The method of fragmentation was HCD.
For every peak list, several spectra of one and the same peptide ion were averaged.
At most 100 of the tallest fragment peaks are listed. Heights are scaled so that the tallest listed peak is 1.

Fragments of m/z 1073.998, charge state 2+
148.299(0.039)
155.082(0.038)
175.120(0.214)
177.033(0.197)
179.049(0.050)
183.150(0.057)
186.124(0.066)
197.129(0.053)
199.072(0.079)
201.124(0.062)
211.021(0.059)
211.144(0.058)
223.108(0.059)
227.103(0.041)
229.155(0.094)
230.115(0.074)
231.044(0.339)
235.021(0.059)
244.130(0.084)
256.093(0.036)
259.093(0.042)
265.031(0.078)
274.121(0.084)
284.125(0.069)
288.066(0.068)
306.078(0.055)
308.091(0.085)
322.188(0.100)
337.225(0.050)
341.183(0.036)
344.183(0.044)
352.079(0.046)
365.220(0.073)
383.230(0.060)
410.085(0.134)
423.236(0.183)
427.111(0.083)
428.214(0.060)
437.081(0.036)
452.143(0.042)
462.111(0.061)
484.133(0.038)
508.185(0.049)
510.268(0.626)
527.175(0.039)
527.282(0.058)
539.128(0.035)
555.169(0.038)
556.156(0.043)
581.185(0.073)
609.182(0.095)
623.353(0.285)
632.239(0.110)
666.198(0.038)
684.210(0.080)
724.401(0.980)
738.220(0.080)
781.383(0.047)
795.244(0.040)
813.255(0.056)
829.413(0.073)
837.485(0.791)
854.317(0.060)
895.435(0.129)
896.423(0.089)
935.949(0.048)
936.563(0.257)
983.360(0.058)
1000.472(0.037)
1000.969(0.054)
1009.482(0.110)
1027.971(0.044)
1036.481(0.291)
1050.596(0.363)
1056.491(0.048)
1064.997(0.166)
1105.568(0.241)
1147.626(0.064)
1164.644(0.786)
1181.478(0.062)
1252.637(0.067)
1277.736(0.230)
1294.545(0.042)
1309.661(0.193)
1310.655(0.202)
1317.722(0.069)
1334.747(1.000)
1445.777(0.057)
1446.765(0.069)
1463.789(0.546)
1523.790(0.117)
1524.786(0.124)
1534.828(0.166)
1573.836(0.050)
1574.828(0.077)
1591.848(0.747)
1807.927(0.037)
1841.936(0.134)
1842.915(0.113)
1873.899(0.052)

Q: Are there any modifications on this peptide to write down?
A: Yes. On the peptide: glutathionylation on C2.

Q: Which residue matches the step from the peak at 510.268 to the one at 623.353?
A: The match is leucine or isoleucine (L/I): gap 113.085, residue mass 113.084.

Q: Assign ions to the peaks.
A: 175.120 (y1), 322.188 (y2), 423.236 (y3), 510.268 (y4), 623.353 (y5), 724.401 (y6), 837.485 (y7), 936.563 (y8), 1050.596 (y9), 1164.644 (y10), 1277.736 (y11), 1334.747 (y12), 1463.789 (y13), 1534.828 (y14), 1591.848 (y15), 1000.472 (y16^2+), 556.156 (b2), 684.210 (b4), 813.255 (b5), 983.360 (b7), 1317.722 (y12-17), 1445.777 (y13-18), 1446.765 (y13-17), 1573.836 (y15-18), 1574.828 (y15-17), 666.198 (b4-18), 795.244 (b5-18), 1064.997 (precursor-18^2+), 201.124 (int(LS)), 1000.969 (y16^2+ isotope)

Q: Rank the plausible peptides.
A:
* FC(gsh)GAEGLNNVITLSTFR - 0.99

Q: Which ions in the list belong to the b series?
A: b2, b4, b5 and b7.